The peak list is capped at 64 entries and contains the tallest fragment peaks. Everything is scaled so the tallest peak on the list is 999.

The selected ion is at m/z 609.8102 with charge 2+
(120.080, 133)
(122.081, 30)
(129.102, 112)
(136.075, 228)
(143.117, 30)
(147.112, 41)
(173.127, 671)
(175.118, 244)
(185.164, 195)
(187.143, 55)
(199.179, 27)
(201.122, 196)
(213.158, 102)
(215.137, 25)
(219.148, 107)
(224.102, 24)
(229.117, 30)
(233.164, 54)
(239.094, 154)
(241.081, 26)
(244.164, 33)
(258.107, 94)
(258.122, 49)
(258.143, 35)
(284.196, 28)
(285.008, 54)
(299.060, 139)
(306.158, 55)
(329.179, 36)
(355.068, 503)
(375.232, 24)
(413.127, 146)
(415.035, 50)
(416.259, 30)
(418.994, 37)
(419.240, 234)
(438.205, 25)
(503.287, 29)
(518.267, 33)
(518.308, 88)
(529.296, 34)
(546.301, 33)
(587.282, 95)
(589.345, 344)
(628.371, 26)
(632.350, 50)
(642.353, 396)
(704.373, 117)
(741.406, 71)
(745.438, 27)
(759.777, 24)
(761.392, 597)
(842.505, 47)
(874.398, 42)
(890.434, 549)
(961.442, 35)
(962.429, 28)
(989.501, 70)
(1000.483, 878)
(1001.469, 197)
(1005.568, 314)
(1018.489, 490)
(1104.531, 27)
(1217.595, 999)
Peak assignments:
- y1, 175.118
- y2, 306.158
- y3, 419.240
- y4, 518.308
- y5, 589.345
- y6, 704.373
- y7, 761.392
- y8, 890.434
- y9, 1018.489
- b2, 201.122
- b3, 329.179
- y9-H2O, 1000.483
- y9-NH3, 1001.469
- a2, 173.127
- internal VL-CO, 185.164
- internal VL, 213.158
- internal QE, 258.107
- internal AVL, 284.196
Top hit: SIQEGDAVLMR (0.99)
Molecular formula: C50H87N15O18S
Theoretical neutral mass: 1217.6074 Da
Precursor error: -1.3 ppm
Matched intensity: 53%
Cleavages seen: 9 of 10
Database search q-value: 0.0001
Residues the ladder does not order: S1-I2

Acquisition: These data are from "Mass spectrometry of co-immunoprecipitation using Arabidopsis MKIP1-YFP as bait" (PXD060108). Sample species: Arabidopsis thaliana. Sample conditions: strain: Col-0; extract: anti-YFP co-immunoprecipitate. Enzymatic digestion was performed using trypsin. The mass spectrometer used for acquisition was Q Exactive. Fragment m/z values are singly charged equivalents where a charge could be assigned, and as recorded otherwise.